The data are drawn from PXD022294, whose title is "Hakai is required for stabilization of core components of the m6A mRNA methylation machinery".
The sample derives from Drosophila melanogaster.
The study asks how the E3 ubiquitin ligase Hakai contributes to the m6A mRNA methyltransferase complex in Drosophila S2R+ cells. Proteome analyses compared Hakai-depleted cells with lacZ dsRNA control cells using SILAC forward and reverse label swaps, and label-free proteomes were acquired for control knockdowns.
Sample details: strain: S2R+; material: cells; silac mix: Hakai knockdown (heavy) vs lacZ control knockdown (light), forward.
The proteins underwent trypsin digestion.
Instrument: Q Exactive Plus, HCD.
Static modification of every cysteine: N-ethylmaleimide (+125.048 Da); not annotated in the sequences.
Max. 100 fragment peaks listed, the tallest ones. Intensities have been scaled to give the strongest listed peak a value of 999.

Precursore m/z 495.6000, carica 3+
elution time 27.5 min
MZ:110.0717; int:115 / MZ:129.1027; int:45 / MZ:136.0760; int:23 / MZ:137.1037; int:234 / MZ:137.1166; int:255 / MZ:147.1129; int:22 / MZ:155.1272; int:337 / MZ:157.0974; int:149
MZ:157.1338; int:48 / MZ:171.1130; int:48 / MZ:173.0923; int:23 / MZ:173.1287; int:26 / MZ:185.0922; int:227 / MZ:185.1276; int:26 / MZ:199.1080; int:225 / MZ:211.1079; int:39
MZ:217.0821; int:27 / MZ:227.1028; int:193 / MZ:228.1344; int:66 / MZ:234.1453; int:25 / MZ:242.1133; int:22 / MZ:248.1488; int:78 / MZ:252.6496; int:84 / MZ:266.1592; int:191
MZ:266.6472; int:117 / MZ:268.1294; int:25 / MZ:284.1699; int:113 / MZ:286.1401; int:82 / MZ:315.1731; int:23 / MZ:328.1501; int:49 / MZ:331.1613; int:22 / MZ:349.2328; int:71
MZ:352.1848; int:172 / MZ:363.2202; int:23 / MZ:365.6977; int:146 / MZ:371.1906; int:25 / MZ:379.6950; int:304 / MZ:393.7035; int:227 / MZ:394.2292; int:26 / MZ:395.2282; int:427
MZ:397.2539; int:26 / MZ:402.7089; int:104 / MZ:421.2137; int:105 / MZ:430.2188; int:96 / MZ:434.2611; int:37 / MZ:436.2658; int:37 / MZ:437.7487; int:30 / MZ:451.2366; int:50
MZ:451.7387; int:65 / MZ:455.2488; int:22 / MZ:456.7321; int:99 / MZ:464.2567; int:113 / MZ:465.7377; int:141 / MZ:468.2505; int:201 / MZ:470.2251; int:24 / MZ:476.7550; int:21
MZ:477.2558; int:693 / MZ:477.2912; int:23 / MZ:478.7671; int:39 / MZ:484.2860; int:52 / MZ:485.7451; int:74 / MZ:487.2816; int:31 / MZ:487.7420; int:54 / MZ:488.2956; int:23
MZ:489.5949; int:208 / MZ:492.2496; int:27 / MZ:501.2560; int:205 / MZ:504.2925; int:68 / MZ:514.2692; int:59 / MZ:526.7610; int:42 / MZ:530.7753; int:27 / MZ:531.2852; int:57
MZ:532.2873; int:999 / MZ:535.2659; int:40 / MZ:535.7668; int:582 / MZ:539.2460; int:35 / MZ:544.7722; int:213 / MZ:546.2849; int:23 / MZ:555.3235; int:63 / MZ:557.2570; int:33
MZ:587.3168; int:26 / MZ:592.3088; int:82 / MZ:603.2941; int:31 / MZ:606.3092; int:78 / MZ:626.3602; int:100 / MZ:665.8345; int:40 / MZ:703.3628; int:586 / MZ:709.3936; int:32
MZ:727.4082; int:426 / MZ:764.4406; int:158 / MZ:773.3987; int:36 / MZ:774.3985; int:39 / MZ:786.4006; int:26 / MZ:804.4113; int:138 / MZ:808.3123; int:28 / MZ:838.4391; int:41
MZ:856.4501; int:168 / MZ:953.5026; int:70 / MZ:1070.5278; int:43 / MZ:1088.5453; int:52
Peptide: R(+10)IDHPETAASIEK(+8) 99%
PTMs: a heavy SILAC label on R1 and a heavy SILAC label on K13
Elemental formula: C50[13C]12H103N13[15N]6O22
Theoretical neutral mass: 1483.7750 Da
Matched intensity: 64%
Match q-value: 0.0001
Species: Drosophila melanogaster
Measured neutral mass: 1483.778 Da
Stretches of unproven order: R1-I2
Fragment ions:
| m/z | ion |
|---|---|
| 110.0717 | Imm-H |
| 137.1166 | y1-H2O |
| 155.1272 | y1 |
| 173.0923 | int(TA) |
| 199.1080 | int(PE-CO) |
| 227.1028 | int(PE) |
| 266.1592 | y2-H2O |
| 266.6472 | b4(2+) |
| 284.1699 | y2 |
| 315.1731 | b5(2+) |
| 328.1501 | int(PET) |
| 331.1613 | int(TAAS) |
| 379.6950 | b6(2+) |
| 395.2282 | b3 |
| 397.2539 | y3 |
| 421.2137 | b7-H2O(2+) |
| 430.2188 | b7(2+) |
| 456.7321 | b8-H2O(2+) |
| 465.7377 | b8(2+) |
| 468.2505 | y9-H2O(2+) |
| 470.2251 | int(PETAA) |
| 477.2558 | y9(2+) |
| 484.2860 | y4 |
| 489.5949 | precursor-H2O(3+) |
| 492.2496 | b9-H2O(2+) |
| 501.2560 | b9(2+) |
| 504.2925 | a4 |
| 532.2873 | b4 |
| 535.7668 | b10-H2O(2+) |
| 544.7722 | b10(2+) |
| 555.3235 | y5 |
| 557.2570 | int(PETAAS) |
| 592.3088 | b11-H2O(2+) |
| 603.2941 | y11(2+) |
| 626.3602 | y6 |
| 665.8345 | b12(2+) |
| 709.3936 | y7-H2O |
| 727.4082 | y7 |
| 838.4391 | y8-H2O |
| 856.4501 | y8 |
| 953.5026 | y9 |
| 1070.5278 | b10-H2O |
| 1088.5453 | b10 |